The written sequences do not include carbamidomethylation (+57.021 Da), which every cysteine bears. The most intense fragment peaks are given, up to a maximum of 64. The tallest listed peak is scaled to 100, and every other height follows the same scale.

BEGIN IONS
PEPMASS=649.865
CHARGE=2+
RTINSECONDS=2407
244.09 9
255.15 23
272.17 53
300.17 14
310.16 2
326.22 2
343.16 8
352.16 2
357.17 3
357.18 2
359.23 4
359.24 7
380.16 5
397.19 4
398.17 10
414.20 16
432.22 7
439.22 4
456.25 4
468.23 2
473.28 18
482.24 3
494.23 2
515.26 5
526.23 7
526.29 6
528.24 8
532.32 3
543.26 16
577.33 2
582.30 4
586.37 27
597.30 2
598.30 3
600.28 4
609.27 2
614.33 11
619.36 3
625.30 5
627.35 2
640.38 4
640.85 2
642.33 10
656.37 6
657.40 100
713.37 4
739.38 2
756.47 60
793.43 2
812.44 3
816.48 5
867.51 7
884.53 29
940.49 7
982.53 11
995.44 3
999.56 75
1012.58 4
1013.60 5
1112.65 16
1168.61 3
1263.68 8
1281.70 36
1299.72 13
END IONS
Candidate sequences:
  WIDQVALNLAR [0.99]
Calculated mass: 1297.7143 Da
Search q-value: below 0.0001
From protein: FkbM methyltransferase family protein (CCNA_01165, A0A0H3C7G3)
Organism: Caulobacter vibrioides
Neutral mass: 1297.715 Da
Stretches of unproven order: L9-R11
Ion assignments: 657.40 is y6, 999.56 is y9, 756.47 is y7, 272.17 is a2, 884.53 is y8, 586.37 is y5, 473.28 is y4, 414.20 is int(DQVA), 543.26 is b4, 1112.65 is y10, 300.17 is b2, 614.33 is a5, 982.53 is y9-NH3, 642.33 is b5, 244.09 is int(DQ), 343.16 is int(DQV), 867.51 is y8-NH3, 526.23 is b4-NH3, 940.49 is b8, 359.24 is y3, 625.30 is b5-NH3, 640.38 is y6-NH3, 713.37 is b6, 397.19 is b3-H2O, 456.25 is int(IDQV), 357.18 is int(IDQ)

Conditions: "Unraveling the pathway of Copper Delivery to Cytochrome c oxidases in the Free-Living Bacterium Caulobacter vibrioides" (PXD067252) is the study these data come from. The biological material was derived from Caulobacter vibrioides NA1000. Recorded for this sample: strain: NA1000; material: whole cells. Proteolysis was carried out with trypsin. The data come from timsTOF Pro.